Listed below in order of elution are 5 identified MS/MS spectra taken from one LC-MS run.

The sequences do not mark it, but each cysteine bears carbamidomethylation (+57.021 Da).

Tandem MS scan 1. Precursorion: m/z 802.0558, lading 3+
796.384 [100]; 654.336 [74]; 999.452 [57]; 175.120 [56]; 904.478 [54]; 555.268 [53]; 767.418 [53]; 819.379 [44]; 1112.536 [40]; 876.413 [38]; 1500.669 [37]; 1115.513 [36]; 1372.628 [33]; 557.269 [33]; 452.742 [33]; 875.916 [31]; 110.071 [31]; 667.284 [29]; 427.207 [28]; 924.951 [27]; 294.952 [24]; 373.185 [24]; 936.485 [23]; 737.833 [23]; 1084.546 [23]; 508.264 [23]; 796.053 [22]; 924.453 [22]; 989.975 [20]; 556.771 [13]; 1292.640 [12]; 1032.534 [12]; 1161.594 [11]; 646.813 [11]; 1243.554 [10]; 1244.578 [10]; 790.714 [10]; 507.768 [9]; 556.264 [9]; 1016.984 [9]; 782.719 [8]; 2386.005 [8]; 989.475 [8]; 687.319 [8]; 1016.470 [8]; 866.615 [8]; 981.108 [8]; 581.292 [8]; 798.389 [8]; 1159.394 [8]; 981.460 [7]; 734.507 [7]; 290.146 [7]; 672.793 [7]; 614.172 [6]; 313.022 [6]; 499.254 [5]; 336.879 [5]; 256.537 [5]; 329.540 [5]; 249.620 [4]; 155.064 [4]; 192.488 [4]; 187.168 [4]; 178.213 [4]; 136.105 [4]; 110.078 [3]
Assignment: RSEPSPGSSGGIMEQHLVQHDR
Estimated confidence: confident
Precursor mass error: +4.4 ppm; Residues the ladder does not order: R1-E3, P4-S5, P6-S8, S9-G11
Peaks accounted for: imm. H = 110.071 | y1 = 175.120 | y2 = 290.146 | b3 = 373.185 | y3 = 427.207 | y7++ = 452.742 | y8-H2O++ = 507.768 | y8-NH3++ = 508.264 | y4 = 555.268 | b12++ = 556.771 | b5 = 557.269 | y9++ = 581.292 | y10++ = 646.813 | y5 = 654.336 | y6 = 767.418 | parent-H2O+++ = 796.053 | parent-NH3+++ = 796.384 | b8 = 798.389 | b16++ = 819.379 | b17++ = 875.916 | b17++ 13C = 876.413 | y7 = 904.478 | y17++ = 924.453 | y17++ 13C = 924.951 | b19++ = 989.475 | b11 = 999.452 | y8 = 1032.534 | a12 = 1084.546 | b12 = 1112.536 | b21++ = 1115.513 | y9 = 1161.594 | y10 = 1292.640 | b14 = 1372.628 | b15 = 1500.669

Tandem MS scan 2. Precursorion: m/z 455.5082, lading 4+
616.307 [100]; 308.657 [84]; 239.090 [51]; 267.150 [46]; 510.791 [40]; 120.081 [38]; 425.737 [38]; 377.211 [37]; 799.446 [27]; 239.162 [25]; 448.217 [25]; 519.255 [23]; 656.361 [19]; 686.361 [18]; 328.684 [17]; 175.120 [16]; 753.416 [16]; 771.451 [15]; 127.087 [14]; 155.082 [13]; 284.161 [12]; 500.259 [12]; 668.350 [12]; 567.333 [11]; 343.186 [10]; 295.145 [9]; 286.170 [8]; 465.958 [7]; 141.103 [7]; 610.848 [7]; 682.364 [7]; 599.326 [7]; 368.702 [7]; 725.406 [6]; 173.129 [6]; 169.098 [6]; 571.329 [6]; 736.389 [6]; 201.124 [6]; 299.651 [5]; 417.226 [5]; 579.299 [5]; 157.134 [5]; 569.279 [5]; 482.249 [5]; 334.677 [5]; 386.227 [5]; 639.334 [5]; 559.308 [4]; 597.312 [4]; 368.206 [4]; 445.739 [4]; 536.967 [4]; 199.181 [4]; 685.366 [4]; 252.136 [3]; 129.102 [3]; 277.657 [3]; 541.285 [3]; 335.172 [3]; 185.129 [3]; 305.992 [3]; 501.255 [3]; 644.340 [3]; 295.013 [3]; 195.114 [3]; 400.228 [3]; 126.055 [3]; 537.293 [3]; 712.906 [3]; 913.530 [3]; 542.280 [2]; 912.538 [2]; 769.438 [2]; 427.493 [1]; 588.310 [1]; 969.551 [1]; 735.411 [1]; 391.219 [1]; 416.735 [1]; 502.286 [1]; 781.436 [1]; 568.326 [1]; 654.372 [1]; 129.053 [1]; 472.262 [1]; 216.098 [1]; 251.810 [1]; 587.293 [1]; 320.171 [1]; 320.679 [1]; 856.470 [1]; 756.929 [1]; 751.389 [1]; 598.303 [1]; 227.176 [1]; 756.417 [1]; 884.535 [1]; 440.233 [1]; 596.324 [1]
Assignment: AGRSQVSLLGPPPGGGGRR
Estimated confidence: confident
Precursor mass error: +3.5 ppm; Residues the ladder does not order: A1-Q5, G15-R18
Peaks accounted for: y1 = 175.120 | y8+++ = 251.810 | GPP internal = 252.136 | y9+++ = 284.161 | y7-NH3++ = 320.171 | y7++ = 328.684 | b7-H2O++ = 334.677 | b7-NH3++ = 335.172 | y8++ = 377.211 | b8-H2O++ = 391.219 | b8++ = 400.228 | y9-NH3++ = 417.226 | y9++ = 425.737 | y10-NH3++ = 445.739 | a5 = 472.262 | b5-H2O = 482.249 | b5 = 500.259 | y5 = 502.286 | y11++ = 510.791 | y6-NH3 = 542.280 | y6 = 559.308 | y12++ = 567.333 | a6 = 571.329 | b6 = 599.326 | y13++ = 610.848 | y7-NH3 = 639.334 | y7 = 656.361 | b7-H2O = 668.350 | b7 = 686.361 | y8-NH3 = 736.389 | y8 = 753.416 | a8 = 771.451 | b8-H2O = 781.436 | b8 = 799.446 | a9 = 884.535 | b9 = 912.538 | b10 = 969.551

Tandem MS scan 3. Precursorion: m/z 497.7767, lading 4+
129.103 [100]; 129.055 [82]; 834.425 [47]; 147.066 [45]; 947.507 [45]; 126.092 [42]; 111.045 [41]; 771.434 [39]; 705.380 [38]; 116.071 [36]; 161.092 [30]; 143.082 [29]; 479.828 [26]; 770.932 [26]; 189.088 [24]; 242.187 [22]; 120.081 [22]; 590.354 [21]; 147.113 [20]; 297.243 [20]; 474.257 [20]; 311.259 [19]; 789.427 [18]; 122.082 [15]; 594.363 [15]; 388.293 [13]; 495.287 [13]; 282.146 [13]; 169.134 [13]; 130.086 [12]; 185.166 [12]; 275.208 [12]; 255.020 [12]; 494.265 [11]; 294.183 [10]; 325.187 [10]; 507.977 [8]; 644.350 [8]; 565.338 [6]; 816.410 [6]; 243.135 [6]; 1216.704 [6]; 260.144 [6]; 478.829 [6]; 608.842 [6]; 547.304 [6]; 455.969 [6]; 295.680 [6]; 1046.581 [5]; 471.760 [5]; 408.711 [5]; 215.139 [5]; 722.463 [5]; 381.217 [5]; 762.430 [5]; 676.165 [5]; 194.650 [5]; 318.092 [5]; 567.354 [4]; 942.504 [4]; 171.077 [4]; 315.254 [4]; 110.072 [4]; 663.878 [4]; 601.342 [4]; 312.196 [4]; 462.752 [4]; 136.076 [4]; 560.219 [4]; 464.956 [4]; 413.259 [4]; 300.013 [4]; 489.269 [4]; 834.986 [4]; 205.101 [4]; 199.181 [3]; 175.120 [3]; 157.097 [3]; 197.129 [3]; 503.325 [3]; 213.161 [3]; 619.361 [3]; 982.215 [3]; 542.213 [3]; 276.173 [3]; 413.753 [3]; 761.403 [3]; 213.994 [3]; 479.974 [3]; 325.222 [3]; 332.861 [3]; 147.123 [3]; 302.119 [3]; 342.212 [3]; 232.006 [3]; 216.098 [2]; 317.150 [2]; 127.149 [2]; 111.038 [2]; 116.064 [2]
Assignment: STMKPVQK[Acetyl]VLEDSDLKK
Estimated confidence: confident
Precursor mass error: +5.9 ppm; Residues the ladder does not order: S1-T2, P5-V6
Peaks accounted for: imm. K(ac)-NH3 = 126.092 | y1-H2O = 129.103 | y1-NH3 = 130.086 | y1 = 147.113 | a2 = 161.092 | b2-H2O = 171.077 | b2 = 189.088 | y3++ = 194.650 | y2 = 275.208 | y5++ = 295.680 | b3-H2O = 302.119 | DSD internal = 318.092 | PVQ internal = 325.187 | KPV internal = 325.222 | y3 = 388.293 | y7-H2O++ = 408.711 | b8-H2O++ = 462.752 | b8++ = 471.760 | y8++ = 474.257 | y4 = 503.325 | y5 = 590.354 | PVQK[Acetyl]V internal = 594.363 | y10++ = 608.842 | b6 = 644.350 | y11-H2O++ = 663.878 | y6 = 705.380 | y13-NH3++ = 762.430 | y13++ = 770.932 | y13++ 13C = 771.434 | y7-H2O = 816.410 | y7 = 834.425 | y14++ = 834.986 | b8 = 942.504 | y8 = 947.507 | y9 = 1046.581

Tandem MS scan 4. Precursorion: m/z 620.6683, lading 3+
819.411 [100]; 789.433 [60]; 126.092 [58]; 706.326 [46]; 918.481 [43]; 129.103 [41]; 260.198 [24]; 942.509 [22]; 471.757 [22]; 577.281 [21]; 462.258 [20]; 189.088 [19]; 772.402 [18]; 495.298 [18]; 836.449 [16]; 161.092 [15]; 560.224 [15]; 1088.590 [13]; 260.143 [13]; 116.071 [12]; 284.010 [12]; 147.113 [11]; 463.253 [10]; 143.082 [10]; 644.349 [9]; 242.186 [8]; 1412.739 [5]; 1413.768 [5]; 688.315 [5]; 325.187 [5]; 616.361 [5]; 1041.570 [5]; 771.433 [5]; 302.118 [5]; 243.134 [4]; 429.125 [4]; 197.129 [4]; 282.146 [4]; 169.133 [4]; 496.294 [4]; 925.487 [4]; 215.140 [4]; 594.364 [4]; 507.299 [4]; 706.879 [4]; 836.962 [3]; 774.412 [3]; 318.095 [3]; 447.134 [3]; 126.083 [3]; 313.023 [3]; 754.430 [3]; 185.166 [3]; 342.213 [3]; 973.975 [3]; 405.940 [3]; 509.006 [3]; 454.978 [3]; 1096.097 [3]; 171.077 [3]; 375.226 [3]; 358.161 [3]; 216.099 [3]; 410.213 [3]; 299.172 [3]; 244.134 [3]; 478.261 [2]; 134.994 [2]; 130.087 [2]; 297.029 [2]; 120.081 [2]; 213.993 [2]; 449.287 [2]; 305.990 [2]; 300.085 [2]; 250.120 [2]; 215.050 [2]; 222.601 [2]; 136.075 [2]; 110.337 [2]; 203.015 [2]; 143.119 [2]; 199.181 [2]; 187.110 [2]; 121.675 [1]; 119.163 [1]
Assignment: STMKPVQK[Acetyl]VLEDSDLK
Estimated confidence: confident
Precursor mass error: +6.5 ppm; Residues the ladder does not order: S1-T2, M3-K4, P5-V6
Peaks accounted for: imm. K(ac)-NH3 = 126.092 | y1-H2O = 129.103 | y1-NH3 = 130.087 | imm. K(ac) = 143.119 | y1 = 147.113 | a2 = 161.092 | PV-CO internal = 169.133 | b2-H2O = 171.077 | b2 = 189.088 | PV internal = 197.129 | LE-CO internal = 215.140 | b4-NH3++ = 216.099 | y2-H2O = 242.186 | LE internal = 243.134 | MK internal = 260.143 | y2 = 260.198 | QK[Acetyl] internal = 299.172 | DSD-H2O internal = 300.085 | b3-H2O = 302.118 | DSD internal = 318.095 | PVQ internal = 325.187 | LED internal = 358.161 | y3 = 375.226 | y7++ = 410.213 | EDSD internal = 447.134 | y4 = 462.258 | b8-NH3++ = 463.253 | b8++ = 471.757 | y5 = 577.281 | PVQK[Acetyl]V internal = 594.364 | b6 = 644.349 | y6-H2O = 688.315 | y6 = 706.326 | y12++ = 706.879 | b7 = 772.402 | y7 = 819.411 | y14++ = 836.449 | y8 = 918.481 | b8-NH3 = 925.487 | b8 = 942.509 | b9 = 1041.570 | y9 = 1088.590 | y12 = 1412.739

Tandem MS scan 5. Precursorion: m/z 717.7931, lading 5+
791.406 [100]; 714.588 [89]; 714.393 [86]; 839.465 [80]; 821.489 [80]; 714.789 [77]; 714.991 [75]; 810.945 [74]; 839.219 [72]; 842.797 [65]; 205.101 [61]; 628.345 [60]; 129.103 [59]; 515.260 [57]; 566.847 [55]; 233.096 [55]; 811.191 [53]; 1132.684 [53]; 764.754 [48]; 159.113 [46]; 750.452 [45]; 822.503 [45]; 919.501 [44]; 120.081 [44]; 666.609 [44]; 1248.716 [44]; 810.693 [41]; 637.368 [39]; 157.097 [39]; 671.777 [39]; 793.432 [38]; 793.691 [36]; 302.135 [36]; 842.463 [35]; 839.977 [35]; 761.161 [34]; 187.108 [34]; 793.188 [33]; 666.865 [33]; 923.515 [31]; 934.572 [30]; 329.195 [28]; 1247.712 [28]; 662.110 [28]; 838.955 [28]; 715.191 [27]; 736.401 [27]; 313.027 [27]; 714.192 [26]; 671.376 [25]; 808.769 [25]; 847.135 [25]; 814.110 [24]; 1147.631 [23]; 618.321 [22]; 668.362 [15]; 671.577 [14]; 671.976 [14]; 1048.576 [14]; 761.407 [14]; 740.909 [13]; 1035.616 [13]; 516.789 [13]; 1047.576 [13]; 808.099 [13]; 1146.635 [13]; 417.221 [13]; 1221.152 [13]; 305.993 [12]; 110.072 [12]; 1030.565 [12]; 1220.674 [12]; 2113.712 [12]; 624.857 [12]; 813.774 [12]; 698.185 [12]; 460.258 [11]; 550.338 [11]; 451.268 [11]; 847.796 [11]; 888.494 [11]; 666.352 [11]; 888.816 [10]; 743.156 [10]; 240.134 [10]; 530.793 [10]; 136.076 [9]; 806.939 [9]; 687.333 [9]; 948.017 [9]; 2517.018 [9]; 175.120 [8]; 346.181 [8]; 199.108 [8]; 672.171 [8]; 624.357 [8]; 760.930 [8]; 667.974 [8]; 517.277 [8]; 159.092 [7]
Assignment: TMLAKAVAHHTTAAFIRVVGSEFVQKYLGEGPR
Estimated confidence: fairly confident
Precursor mass error: +5.7 ppm; Residues the ladder does not order: T1-M2, K5-H9, T12-E22, G29-E30, G31-P32
Peaks accounted for: imm. H = 110.072 | imm. F = 120.081 | imm. Y = 136.076 | y1 = 175.120 | a2 = 205.101 | b2 = 233.096 | y3 = 329.195 | b3 = 346.181 | b4 = 417.221 | y8++ = 460.258 | y5 = 515.260 | b10++ = 530.793 | y6 = 628.345 | y31^5 = 671.376 | y31^5 13C = 671.577 | y31^5 13C2 = 671.777 | y31^5 13C3 = 671.976 | parent-H2O^5 = 714.192 | parent-NH3^5 = 714.393 | parent-NH3^5 13C = 714.588 | parent-NH3^5 13C2 = 714.789 | parent-NH3^5 13C3 = 714.991 | b22+++ = 764.754 | y7 = 791.406 | y22+++ = 808.769 | b23+++ = 813.774 | b23+++ 13C = 814.110 | y23+++ = 842.463 | y23+++ 13C = 842.797 | y8 = 919.501 | b9 = 923.515 | y9 = 1047.576 | y9 13C = 1048.576 | y10 = 1146.635

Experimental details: The biological source of the sample is Homo sapiens. Enzyme: trypsin. Precursor fragmentation: HCD.